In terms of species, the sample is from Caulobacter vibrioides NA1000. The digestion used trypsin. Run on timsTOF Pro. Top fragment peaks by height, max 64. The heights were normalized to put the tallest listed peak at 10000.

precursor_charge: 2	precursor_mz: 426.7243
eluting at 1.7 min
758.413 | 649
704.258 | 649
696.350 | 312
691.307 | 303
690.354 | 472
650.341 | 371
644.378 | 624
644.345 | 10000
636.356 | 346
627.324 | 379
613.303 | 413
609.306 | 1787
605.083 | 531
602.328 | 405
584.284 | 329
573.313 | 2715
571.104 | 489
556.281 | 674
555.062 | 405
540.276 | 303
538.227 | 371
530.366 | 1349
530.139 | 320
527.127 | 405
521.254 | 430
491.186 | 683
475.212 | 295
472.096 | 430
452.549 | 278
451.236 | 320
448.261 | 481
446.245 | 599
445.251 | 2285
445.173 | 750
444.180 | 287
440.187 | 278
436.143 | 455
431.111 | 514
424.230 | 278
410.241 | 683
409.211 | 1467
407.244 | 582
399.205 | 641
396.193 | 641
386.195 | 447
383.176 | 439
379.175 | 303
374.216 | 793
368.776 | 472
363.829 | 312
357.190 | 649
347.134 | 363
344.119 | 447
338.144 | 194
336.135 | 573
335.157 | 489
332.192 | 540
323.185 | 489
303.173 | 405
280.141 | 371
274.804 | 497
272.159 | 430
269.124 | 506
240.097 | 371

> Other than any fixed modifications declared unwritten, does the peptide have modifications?
No, none.

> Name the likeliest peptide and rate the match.
AHAQAAGAR, 0.99

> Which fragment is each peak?
b3 (280.14), y3 (303.17), y4-NH3 (357.19), y4 (374.22), y5 (445.25), y6-NH3 (556.28), y6 (573.31), y7-NH3 (627.32), y7 (644.35)

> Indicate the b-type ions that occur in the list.
b3.